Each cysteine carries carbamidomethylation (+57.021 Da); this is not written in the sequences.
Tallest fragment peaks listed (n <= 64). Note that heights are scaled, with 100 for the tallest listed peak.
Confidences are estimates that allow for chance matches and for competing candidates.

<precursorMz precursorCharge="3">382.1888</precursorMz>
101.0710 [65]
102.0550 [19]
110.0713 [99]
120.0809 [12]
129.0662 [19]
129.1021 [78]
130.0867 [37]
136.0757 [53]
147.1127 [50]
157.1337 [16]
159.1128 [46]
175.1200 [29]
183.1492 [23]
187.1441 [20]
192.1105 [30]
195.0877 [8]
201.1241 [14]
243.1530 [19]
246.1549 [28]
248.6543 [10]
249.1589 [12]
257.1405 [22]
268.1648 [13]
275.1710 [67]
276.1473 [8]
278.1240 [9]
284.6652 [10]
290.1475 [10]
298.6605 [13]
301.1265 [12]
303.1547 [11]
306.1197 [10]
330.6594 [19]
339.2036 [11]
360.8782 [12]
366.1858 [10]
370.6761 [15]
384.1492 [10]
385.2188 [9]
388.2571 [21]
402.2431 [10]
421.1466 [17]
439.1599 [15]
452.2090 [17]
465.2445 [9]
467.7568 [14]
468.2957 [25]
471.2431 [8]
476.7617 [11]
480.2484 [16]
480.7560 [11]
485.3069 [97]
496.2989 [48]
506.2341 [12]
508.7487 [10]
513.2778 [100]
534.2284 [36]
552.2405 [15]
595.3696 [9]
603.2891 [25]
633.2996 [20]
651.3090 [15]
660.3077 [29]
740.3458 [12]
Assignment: GALYHHFGDK 0.99
Mods: none
Precursor mass error: -1.4 ppm
Intensity explained: 32%
Bonds covered: 5 of 9
Assignments: a2 at 101.0710, imm(H) at 110.0713, imm(F) at 120.0809, b2 at 129.0662, y1-H2O at 129.1021, y1-NH3 at 130.0867, imm(Y) at 136.0757, y1 at 147.1127, y6++ at 370.6761, y7++ at 452.2090, y8++ at 508.7487, y5 at 603.2891, y6 at 740.3458
Likely co-fragmented peptide: VREQM[Oxidation]PIGAK [z=3] - y3 at 275.1710, b3 at 385.2188, y4 at 388.2571, y5 at 485.3069, b4 at 513.2778

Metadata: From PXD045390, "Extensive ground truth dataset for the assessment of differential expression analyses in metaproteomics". Digestion enzyme: trypsin. MS2 spectra: HCD, acquired on Orbitrap Exploris 480.